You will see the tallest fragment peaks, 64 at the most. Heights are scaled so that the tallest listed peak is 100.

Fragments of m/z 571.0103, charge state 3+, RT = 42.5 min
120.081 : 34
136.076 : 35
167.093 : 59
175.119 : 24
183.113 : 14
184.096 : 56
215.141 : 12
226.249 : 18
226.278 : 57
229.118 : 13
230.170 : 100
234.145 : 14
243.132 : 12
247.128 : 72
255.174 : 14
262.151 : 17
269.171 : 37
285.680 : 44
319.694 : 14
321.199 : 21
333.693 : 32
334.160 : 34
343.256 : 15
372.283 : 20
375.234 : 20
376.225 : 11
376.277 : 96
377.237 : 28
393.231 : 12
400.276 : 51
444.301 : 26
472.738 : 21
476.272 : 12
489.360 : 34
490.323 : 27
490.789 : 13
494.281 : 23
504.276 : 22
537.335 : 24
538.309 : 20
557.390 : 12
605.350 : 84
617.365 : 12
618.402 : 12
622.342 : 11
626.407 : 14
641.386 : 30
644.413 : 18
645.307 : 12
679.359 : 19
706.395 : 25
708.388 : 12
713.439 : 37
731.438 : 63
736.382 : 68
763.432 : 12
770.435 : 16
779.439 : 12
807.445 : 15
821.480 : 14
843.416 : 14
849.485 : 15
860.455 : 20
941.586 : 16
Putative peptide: (tmt)-LTISSPLEAH(cam)K(tmt) (prob. 90%)
Modifications: a TMT 6/10/11-plex tag on the N-terminus, carbamidomethylation on H10 and a TMT 6/10/11-plex tag on K11
Chemical formula: C71[13C]8H133N17[15N]2O22
Intensity explained: 30%
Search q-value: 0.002
Protein's organism: Homo sapiens
Residues the ladder does not order: P6-L7
Ions assigned:
whole tag	230.170
y1	376.277
b5	731.438
y2(2+)	285.680
b5-18	713.439
y3	641.386
b2	444.301
y3(2+)	321.199
b4	644.413
b7	941.586
y4	770.435
b1	343.256
b4-18	626.407
y6(2+)	490.789
b3	557.390

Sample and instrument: The biological source of the sample is Homo sapiens. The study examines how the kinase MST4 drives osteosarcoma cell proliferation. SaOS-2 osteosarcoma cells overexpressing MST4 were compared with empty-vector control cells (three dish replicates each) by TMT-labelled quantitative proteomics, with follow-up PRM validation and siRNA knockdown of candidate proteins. Recorded for this sample: strain: SaOS-2; material: osteosarcoma cells; tmt mix: MST4 overexpression and empty vector control, three replicates each. Cleaved with trypsin. The instrument in this experiment was Orbitrap Fusion; ions were fragmented by HCD.